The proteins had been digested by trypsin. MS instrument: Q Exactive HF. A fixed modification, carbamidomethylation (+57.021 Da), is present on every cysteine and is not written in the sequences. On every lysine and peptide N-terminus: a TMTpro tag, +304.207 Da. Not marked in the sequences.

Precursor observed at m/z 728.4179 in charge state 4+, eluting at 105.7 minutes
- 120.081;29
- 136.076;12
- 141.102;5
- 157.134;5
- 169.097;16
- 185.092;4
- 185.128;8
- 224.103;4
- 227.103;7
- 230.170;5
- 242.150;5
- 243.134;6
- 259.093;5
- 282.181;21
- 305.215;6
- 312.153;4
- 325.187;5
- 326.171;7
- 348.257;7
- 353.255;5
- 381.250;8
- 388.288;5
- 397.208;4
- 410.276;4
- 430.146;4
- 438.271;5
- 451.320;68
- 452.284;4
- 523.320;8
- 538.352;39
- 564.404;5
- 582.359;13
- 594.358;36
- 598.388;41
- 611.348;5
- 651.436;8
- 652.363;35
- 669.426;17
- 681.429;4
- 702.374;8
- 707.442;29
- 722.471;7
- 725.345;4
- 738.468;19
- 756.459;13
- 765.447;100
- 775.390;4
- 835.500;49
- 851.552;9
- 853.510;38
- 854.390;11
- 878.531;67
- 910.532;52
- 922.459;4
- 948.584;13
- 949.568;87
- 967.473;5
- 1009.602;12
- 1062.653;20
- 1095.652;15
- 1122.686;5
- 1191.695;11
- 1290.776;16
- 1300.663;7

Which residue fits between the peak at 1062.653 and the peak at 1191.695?
gap=129.042; residue=glutamate (E); residue mass=129.043

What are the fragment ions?
451.32 y1 +K, 598.39 y2 +F, 669.43 y3 +A, 756.46 y4 +S, 853.51 y5 +P, 910.53 y6 +G, 1009.60 y7 +V, 1122.69 y8 +L, 1290.78 y10 +PA, 452.28 b1 +F, 523.32 b2 +A, 652.36 b3 +E, 765.45 b4 +L, 878.53 b5 +L, 949.57 b6 +A, 1062.65 b7 +L, 1191.70 b8 +E, 835.50 y5-H2O, 141.10 int(PA-CO), 157.13 int(LA-CO), 169.10 int(PA), 185.09 int(PS), 185.13 int(LA), 243.13 int(EL), 282.18 int(PAL), 325.19 int(GVPA), 381.25 int(VPAL), 438.27 int(PALVG), 120.08 imm(F), 305.22 intact tag

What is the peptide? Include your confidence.
FAELLALESEGGVPALVGPSAFK
Match confidence: 99%

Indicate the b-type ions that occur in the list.
b1, b2, b3, b4, b5, b6, b7 and b8.

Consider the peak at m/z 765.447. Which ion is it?
What appears at m/z 765.447 is b4, namely the first 4 residues (FAEL), charge 1+.

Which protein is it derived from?
Netrin receptor UNC5A (Unc5a, O08721), residues 788 to 810.

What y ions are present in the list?
y1, y2, y3, y4, y5, y6, y7, y8 and y10.